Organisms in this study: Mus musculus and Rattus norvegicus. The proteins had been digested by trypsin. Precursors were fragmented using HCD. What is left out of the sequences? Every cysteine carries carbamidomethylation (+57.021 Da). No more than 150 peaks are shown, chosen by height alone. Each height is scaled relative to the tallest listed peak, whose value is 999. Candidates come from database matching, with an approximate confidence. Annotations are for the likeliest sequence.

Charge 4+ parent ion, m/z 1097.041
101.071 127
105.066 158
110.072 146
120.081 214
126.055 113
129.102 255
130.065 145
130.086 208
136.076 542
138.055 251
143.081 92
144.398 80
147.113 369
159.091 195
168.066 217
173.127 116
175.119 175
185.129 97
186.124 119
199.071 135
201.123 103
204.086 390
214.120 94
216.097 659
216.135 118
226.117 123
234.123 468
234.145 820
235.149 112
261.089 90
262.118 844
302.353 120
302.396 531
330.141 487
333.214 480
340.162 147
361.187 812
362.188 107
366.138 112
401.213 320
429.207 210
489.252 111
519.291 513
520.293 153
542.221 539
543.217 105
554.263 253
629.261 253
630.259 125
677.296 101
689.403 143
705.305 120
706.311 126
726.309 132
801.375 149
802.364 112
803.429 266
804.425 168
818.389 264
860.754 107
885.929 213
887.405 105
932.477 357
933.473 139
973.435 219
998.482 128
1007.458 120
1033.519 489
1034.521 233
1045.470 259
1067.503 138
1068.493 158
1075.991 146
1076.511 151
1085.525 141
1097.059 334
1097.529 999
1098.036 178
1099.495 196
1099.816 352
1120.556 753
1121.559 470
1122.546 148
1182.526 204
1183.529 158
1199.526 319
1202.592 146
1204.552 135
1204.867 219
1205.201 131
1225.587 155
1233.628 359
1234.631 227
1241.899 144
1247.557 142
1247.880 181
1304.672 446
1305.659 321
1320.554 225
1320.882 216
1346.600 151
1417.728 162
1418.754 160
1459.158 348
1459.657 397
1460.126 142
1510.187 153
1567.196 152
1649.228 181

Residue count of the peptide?
38 residues.

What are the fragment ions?
y1: 147.113
y2: 234.145
y3: 333.214
y4: 519.291
y6: 689.403
y7: 803.429
y8: 932.477
y9: 1033.519
y10: 1120.556
y11: 1233.628
y12: 1304.672
y13: 1417.728
b2: 262.118
b3: 361.187
b4: 489.252
b6: 705.305
b7: 818.389
b18++: 1075.991
b23++: 1346.600
y1-H2O: 129.102
y1-NH3: 130.086
y2-H2O: 216.135
b7-NH3: 801.375
b9-NH3: 1045.470
b10-NH3: 1182.526
b18-NH3++: 1067.503
a2: 234.123
internal-LS-CO: 173.127
internal-LA: 185.129
internal-LS: 201.123
internal-PQ: 226.117
internal-QNS: 330.141
internal-PQN: 340.162
internal-PQNSD: 542.221
immonium Q: 101.071
immonium H: 110.072
immonium F: 120.081
immonium Y: 136.076
immonium W: 159.091
y2 13C: 235.149
b3 13C: 362.188
y4 13C: 520.293
internal-PQNSD 13C: 543.217
y7 13C: 804.425
y8 13C: 933.473
y9 13C: 1034.521
b18++ 13C: 1076.511
y10 13C: 1121.559
y10 13C2: 1122.546
b10-NH3 13C: 1183.529
y11 13C: 1234.631
y12 13C: 1305.659
y13 13C: 1418.754

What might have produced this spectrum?
* NFVQTDLPFHPLTQMMYSPQNSDYLLALSTENGLWVSK, probability 99%